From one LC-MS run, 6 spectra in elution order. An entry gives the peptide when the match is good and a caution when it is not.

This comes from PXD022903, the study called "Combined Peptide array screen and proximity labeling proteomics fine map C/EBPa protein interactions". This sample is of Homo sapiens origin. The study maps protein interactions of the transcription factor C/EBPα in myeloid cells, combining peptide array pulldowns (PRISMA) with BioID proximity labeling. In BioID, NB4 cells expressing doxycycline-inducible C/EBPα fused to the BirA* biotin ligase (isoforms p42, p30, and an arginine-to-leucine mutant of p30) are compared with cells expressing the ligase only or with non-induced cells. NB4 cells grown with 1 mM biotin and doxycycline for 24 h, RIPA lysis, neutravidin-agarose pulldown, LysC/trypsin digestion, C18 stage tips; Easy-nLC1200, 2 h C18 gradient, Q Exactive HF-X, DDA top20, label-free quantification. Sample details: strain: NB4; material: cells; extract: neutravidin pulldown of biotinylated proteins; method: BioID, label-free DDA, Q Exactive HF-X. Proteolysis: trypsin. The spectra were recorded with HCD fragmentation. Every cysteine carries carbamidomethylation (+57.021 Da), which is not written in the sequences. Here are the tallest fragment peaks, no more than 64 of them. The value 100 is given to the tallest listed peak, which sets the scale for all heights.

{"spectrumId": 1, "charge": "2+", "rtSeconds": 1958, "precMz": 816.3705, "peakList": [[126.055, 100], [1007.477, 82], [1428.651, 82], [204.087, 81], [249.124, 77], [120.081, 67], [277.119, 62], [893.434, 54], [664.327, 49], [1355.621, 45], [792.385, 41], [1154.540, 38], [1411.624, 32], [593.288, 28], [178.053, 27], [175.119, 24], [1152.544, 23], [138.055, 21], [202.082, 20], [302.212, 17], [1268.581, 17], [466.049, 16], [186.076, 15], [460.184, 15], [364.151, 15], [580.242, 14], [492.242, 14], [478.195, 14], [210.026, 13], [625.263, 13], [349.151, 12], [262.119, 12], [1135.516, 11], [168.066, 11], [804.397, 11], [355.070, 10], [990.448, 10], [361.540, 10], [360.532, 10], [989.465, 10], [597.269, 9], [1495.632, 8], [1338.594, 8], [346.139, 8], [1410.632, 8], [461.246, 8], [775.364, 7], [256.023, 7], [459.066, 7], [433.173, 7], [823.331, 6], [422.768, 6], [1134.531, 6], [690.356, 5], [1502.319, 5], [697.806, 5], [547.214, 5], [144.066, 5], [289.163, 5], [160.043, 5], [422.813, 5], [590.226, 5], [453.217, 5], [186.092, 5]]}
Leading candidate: FESNFNTQATNR with O-linked sugar of composition HexNAc1 (+203.079 Da) (unlocalised)
Probability correct: 90%
Interpreted peaks: 120.081 is Imm-F; 138.055 is HexNAc fragment; 144.066 is HexNAc fragment; 168.066 is HexNAc-2H2O; 175.119 is y1; 186.076 is HexNAc-H2O; 202.082 is internal SN; 204.087 is HexNAc; 249.124 is a2; 262.119 is internal NF; 277.119 is b2; 289.163 is y2; 346.139 is b3-H2O; 349.151 is internal SNF; 364.151 is b3; 460.184 is b4-H2O; 461.246 is y4; 478.195 is b4; 597.269 is a5; 625.263 is b5; 690.356 is y6; 804.397 is y7; 823.331 is b7-NH3; 1134.531 is y10-H2O; 1135.516 is y10-NH3; 1152.544 is y10; 1428.651 is Y0

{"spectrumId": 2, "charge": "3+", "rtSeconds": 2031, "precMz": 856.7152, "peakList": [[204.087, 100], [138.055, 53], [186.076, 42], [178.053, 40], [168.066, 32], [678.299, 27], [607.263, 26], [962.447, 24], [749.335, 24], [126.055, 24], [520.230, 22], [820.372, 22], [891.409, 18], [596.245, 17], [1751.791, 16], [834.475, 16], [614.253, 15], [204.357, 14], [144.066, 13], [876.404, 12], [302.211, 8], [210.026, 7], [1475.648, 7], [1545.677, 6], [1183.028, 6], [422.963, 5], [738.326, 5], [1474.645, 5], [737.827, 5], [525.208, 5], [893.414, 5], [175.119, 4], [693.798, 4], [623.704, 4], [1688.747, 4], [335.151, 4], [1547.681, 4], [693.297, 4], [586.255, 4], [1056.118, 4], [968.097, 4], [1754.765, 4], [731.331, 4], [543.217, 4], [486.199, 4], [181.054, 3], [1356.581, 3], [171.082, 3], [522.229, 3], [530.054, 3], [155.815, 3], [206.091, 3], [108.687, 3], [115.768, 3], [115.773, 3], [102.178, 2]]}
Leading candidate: ADGGGAGGAPASSSSSSVAAAAASGQCR with O-linked sugar of composition HexNAc1 (+203.079 Da) (unlocalised)
Probability correct: 90%
Interpreted peaks: 138.055 is HexNAc fragment; 144.066 is HexNAc fragment; 168.066 is HexNAc-2H2O; 175.119 is y1; 186.076 is HexNAc-H2O; 204.087 is HexNAc; 335.151 is y2; 486.199 is b7; 520.230 is y4; 525.208 is b8-H2O; 543.217 is b8; 586.255 is a9; 596.245 is b9-H2O; 607.263 is y5; 614.253 is b9; 678.299 is y6; 693.297 is b10-H2O; 731.331 is y7-H2O; 749.335 is y7; 820.372 is y8; 876.404 is y19++; 891.409 is y9; 962.447 is y10; 1183.028 is Y0++; 1474.645 is b19; 1475.648 is b19 iso1; 1545.677 is b20; 1751.791 is y19

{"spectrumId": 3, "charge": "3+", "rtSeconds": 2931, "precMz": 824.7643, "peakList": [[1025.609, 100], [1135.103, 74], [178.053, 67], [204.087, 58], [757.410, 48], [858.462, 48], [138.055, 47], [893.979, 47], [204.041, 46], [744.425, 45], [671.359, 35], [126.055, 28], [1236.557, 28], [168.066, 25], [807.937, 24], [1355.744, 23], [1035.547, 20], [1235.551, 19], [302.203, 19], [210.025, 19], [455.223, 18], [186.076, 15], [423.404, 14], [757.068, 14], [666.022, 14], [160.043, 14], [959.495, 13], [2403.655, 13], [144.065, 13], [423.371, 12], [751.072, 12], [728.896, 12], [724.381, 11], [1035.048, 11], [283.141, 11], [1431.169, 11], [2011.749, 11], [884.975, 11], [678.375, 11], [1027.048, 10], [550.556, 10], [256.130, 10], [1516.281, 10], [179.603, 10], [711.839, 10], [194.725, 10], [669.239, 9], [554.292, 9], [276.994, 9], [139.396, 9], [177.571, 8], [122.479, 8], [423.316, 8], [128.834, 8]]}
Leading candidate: unassigned

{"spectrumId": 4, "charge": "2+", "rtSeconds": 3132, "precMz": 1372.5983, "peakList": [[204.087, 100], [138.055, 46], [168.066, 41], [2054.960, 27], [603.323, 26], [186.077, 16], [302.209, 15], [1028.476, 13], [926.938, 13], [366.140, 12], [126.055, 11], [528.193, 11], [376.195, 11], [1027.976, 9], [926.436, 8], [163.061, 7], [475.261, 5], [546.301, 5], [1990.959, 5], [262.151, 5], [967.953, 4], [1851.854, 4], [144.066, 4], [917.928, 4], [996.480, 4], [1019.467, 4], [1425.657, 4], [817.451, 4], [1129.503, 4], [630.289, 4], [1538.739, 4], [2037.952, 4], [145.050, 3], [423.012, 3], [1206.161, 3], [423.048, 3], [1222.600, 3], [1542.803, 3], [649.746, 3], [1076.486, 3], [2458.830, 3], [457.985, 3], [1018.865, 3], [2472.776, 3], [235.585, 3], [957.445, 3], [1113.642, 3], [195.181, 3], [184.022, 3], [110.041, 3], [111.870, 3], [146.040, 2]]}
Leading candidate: WTNDLGSN[+892.3172]M[+15.9949]TIGAVNSR
Probability correct: 90%
Protein: Avidin (AVD, P02701)
Interpreted peaks: 138.055 is HexNAc fragment; 144.066 is HexNAc fragment; 168.066 is HexNAc-2H2O; 186.077 is HexNAc-H2O; 204.087 is HexNAc; 262.151 is y2; 366.140 is HexHexNAc; 376.195 is y3; 475.261 is y4; 528.193 is Hex2HexNAc; 546.301 is y5; 603.323 is y6; 630.289 is b5; 817.451 is y8; 926.436 is Y0++; 926.938 is Y0++ iso1; 1027.976 is Y1++; 1028.476 is Y1++ iso1; 1222.600 is y12; 1851.854 is Y0; 2054.960 is Y1

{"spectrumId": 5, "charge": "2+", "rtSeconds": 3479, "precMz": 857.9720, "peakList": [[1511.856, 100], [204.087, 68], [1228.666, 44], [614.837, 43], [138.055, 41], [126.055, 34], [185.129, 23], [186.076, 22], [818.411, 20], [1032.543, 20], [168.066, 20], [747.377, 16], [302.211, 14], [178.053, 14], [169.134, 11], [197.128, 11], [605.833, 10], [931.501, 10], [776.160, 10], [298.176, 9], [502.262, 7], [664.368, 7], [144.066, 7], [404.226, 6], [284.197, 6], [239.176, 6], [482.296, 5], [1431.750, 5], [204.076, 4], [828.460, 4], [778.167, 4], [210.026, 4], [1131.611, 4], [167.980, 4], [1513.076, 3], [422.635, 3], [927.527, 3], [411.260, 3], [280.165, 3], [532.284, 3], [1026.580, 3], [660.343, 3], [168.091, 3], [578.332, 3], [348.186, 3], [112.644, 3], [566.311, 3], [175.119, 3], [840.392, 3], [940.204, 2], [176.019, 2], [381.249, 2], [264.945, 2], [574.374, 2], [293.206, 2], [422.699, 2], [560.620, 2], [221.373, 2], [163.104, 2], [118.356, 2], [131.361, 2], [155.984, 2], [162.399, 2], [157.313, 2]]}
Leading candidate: LAVPVTLASQQAGTR plus O-linked sugar of composition HexNAc1 (+203.079 Da), site not determined
Probability correct: 90%
Interpreted peaks: 138.055 is HexNAc fragment; 144.066 is HexNAc fragment; 168.066 is HexNAc-2H2O; 169.134 is internal VP-CO; 175.119 is y1; 185.129 is b2; 186.076 is HexNAc-H2O; 197.128 is internal VP; 204.087 is HexNAc; 280.165 is internal PVT-H2O; 284.197 is b3; 298.176 is internal PVT; 381.249 is b4; 404.226 is y4; 411.260 is internal PVTL; 482.296 is internal PVTLA; 532.284 is y5; 566.311 is y11++; 605.833 is y12-H2O++; 614.837 is y12++; 660.343 is y6; 664.368 is y13++; 747.377 is y7; 818.411 is y8; 931.501 is y9; 1032.543 is y10; 1131.611 is y11; 1228.666 is y12; 1511.856 is Y0

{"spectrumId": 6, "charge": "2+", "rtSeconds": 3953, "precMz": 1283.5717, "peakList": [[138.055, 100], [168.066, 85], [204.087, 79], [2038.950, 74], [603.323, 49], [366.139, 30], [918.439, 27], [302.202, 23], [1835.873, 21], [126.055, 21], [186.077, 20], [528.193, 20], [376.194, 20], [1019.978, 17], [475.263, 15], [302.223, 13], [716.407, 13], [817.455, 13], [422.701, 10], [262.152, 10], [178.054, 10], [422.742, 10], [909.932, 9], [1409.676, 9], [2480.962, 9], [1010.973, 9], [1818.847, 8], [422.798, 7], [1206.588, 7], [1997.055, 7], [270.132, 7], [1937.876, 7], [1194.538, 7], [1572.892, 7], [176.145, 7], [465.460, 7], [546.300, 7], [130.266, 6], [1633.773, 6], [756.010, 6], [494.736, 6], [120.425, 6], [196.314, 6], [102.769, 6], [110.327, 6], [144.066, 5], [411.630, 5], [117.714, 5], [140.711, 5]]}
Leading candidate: WTNDLGSN[+730.2644]MTIGAVNSR
Probability correct: 90%
Protein: Avidin (AVD, P02701)
Interpreted peaks: 138.055 is HexNAc fragment; 144.066 is HexNAc fragment; 168.066 is HexNAc-2H2O; 186.077 is HexNAc-H2O; 204.087 is HexNAc; 262.152 is y2; 366.139 is HexHexNAc; 376.194 is y3; 475.263 is y4; 528.193 is Hex2HexNAc; 546.300 is y5; 603.323 is y6; 716.407 is y7; 817.455 is y8; 918.439 is Y0++; 1019.978 is Y1++; 1206.588 is y12; 1835.873 is Y0; 2038.950 is Y1